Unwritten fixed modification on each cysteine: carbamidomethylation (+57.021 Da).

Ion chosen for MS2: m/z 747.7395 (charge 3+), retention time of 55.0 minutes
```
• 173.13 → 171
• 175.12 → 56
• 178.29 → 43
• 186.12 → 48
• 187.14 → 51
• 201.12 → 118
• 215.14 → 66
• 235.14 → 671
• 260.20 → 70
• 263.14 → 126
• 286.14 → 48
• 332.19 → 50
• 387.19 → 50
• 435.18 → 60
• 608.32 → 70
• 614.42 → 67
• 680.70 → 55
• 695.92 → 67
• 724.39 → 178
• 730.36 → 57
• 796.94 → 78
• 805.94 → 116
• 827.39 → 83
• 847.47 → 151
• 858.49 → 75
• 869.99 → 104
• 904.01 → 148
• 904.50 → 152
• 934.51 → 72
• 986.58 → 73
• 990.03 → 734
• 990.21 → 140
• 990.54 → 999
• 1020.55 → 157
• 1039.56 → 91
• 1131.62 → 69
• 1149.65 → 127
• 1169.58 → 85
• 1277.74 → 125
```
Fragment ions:
m/z 990.54: y17++ 13C
m/z 990.03: y17++
m/z 235.14: a2
m/z 847.47: y14++
m/z 904.01: y15++
m/z 1149.65: y9
m/z 263.14: b2
m/z 1277.74: y10
m/z 1039.56: y18++
m/z 796.94: y13++
m/z 858.49: y7
m/z 986.58: y8
m/z 260.20: y2
m/z 1131.62: y9-H2O
m/z 695.92: y11++
m/z 614.42: y5
m/z 215.14: internal IT
m/z 435.18: b4
m/z 187.14: y3++
m/z 387.19: internal GDIT
m/z 286.14: internal GDI
Proposed sequence: YVGDITSDIKYKEDLQILK
Reliability: 99%
Formula: C102H165N23O33
Precursor error: +1.2 ppm
Measured neutral mass: 2240.197 Da
Order taken from the database: G3-D4, S7-D8, E13-D14, L15-Q16, L18-K19

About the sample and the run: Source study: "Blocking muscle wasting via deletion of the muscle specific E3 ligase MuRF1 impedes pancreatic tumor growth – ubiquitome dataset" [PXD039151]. The sample was sourced from Mus musculus. The sample: material: tibialis anterior muscle (pooled); extract: diGly (K-ε-GG) ubiquitin remnant peptide enrichment. The proteins were cleaved with trypsin. The fragmentation method was HCD, and the measurements were made on Orbitrap Fusion Lumos.